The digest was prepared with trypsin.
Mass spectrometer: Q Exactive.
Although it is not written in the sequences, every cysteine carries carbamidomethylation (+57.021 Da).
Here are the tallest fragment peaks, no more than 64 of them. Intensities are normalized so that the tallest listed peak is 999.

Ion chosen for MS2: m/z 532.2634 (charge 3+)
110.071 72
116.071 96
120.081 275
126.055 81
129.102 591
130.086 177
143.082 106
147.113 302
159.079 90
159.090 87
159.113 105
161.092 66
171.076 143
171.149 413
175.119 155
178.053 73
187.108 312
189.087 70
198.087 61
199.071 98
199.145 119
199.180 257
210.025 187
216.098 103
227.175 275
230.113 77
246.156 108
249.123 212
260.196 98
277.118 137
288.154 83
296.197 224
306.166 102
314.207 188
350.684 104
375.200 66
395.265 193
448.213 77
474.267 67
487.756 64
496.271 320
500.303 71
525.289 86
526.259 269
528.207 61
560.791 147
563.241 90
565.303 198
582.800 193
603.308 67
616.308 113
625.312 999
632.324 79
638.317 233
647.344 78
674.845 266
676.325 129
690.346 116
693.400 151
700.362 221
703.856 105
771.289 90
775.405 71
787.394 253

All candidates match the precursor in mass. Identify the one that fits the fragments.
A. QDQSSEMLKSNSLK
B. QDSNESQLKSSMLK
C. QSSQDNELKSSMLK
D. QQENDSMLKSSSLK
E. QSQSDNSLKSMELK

The answer is C, QSSQDNELKSSMLK. For the b and y ions, the match counts are 3 for A, 4 for B, 8 for C, 2 for D and 6 for E.

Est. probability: 99%
Matched peaks:
- y1, 147.113
- y2, 260.196
- y5, 565.303
- y6, 693.400
- y9(2+), 525.289
- y10(2+), 582.800
- y12(2+), 690.346
- b2, 216.098
- y1-18, 129.102
- y1-17, 130.086
- y11-17(2+), 638.317
- b2-18, 198.087
- b2-17, 199.071
- b5-18, 528.207
- b7-18, 771.289
- precursor-18(3+), 526.259